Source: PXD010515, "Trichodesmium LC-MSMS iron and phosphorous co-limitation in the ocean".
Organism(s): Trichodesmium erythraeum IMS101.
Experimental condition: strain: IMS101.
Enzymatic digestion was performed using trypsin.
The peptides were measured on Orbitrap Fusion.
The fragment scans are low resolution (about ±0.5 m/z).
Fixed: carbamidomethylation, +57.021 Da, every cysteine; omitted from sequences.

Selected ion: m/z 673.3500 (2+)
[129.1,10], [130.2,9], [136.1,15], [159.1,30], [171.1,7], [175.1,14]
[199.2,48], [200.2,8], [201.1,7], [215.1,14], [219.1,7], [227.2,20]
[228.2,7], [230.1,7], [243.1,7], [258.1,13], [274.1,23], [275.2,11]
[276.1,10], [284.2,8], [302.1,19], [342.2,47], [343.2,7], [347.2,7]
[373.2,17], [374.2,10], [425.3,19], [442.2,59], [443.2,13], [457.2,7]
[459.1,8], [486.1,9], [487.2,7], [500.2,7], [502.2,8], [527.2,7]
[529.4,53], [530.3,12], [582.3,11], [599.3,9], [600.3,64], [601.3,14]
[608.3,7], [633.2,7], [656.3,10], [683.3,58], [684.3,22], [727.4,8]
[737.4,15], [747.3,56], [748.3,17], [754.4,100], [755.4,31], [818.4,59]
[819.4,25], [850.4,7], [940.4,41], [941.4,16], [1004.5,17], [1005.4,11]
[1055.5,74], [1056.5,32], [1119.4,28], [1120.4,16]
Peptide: LLDWAM[+15.9949]ASPGLR (prob. 99%)
Formula: C60H96N16O17S | Intensity explained: 48% | Bonds covered: 8 of 11 | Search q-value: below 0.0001 | From protein: L-glutamate gamma-semialdehyde dehydrogenase (Tery_3446, Q10YY5) | Position in protein: 46-57 | Precursor neutral mass: 1344.685 Da
Fragment assignments:
imm W: 159.1
y(1): 175.1
a(2): 199.2
b(2): 227.2
b(3): 342.2
y(4)-NH3: 425.3
y(4): 442.2
y(4) 13C: 443.2
a(4): 500.2
y(5): 529.4
y(5) 13C: 530.3
y(6)-H2O or b(5)-NH3: 582.3
b(5): 599.3
y(6): 600.3
y(6) 13C: 601.3
y(7): 747.3
y(7) 13C: 748.3
y(8): 818.4
y(8) 13C: 819.4
y(9): 1004.5
y(9) 13C: 1005.4
y(10): 1119.4
y(10) 13C: 1120.4